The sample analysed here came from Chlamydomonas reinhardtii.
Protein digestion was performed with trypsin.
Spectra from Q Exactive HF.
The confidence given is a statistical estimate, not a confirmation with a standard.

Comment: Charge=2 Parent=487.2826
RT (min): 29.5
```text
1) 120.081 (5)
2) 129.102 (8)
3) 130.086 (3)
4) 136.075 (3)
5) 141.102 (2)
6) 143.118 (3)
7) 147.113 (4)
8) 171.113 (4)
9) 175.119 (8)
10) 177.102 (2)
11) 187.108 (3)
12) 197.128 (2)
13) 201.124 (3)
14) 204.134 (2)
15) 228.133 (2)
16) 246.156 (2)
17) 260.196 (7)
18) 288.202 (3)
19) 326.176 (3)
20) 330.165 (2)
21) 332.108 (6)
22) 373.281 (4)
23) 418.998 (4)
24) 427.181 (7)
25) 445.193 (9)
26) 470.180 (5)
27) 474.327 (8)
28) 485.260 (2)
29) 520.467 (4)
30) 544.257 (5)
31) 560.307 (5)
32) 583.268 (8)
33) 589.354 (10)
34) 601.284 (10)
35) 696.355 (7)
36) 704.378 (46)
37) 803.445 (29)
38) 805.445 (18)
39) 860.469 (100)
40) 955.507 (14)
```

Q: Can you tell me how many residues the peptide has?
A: 9 amino acid residues.

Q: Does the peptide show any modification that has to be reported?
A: Nope.

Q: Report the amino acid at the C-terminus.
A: The residue is lysine (K).

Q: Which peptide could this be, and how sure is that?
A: LGVDDTLIK (0.99)

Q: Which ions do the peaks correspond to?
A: 860.469 (y8); 704.378 (y6); 803.445 (y7); 601.284 (b6); 589.354 (y5); 445.193 (int. DDTL); 474.327 (y4); 129.102 (y1-H2O); 583.268 (b6-H2O); 260.196 (y2); 696.355 (b7-H2O); 332.108 (int. DDT); 147.113 (y1); 171.113 (b2); 373.281 (y3); 143.118 (a2); 130.086 (y1-NH3); 330.165 (int. DTL)

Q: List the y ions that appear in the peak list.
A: y1, y2, y3, y4, y5, y6, y7 and y8.

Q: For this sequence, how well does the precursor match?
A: By calculation the m/z is 487.2819, which means an error of +1.5 ppm.